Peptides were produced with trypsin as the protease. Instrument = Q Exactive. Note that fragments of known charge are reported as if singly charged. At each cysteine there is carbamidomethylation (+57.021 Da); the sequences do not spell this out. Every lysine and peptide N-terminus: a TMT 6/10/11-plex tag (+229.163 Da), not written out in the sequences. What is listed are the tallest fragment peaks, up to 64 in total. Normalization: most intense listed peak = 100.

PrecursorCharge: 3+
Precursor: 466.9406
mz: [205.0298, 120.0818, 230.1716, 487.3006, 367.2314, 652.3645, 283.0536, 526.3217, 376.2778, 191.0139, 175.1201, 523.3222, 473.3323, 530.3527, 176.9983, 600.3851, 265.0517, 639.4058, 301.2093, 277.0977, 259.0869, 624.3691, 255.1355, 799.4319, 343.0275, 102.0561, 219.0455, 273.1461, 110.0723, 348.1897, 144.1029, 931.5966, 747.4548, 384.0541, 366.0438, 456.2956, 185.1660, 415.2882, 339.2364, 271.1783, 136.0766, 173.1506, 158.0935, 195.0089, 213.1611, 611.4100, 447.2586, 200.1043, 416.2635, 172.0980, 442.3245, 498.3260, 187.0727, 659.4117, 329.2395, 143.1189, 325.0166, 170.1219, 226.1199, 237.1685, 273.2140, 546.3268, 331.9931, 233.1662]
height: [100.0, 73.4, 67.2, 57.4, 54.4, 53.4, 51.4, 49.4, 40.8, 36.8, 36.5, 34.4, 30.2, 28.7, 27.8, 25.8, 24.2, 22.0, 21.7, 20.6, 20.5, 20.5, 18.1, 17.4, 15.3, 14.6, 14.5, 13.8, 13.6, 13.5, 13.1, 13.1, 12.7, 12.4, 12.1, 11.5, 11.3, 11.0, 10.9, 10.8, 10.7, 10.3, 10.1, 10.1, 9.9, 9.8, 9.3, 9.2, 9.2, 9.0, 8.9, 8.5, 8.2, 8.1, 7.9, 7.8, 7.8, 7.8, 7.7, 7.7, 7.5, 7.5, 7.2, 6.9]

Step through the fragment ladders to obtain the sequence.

The precursor, m/z 466.9406 with charge state 3+, has neutral mass 1397.800 Da.

Take water plus a proton (19.018) as the start and read the y series from the C-terminus:
y1 175.1201: +156.1023 = R
y3 416.2635: +241.1434 = a gap, perhaps L/I + Q
y4 487.3006: +71.0371 = A
y5 600.3851: +113.0845 = L/I
y6 747.4548: +147.0697 = F
Subtracting the last y ion from MH+: 651.35 = unidentified residues

The b-ion series, read from the N-terminus, with a start of 1.007 (one proton):
b1 367.2314: +366.2241 = H with the terminal +229.16
b? 523.3222: +156.0908 = a gap, perhaps R, or G + V
b? 652.3645: +129.0423 = E
b? 799.4319: +147.0674 = F

So far the sequence reads H(156.0908 Da)EFLA(241.1434 Da)R, with masses in place of the unread parts. Leu and Ile weigh the same, so both are written L.

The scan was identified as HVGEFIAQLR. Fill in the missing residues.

- VG: calculated 156.090, observed 156.0908
- QL: calculated 241.143, observed 241.1434
Its calculated mass is 1397.798 Da, and the precursor gives 1397.800.

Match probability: 99%
Assignments: immonium E at 102.06; immonium H at 110.07; immonium F at 120.08; y1-NH3+ at 158.09; y1+ at 175.12; tag ion at 230.17; y2-NH3+ at 271.18; a1+ at 339.24; b1+ at 367.23; y3+ at 416.26; y4+ at 487.30; b3+ at 523.32; y5+ at 600.39; a4+ at 624.37; b4+ at 652.36; y6+ at 747.45; b5+ at 799.43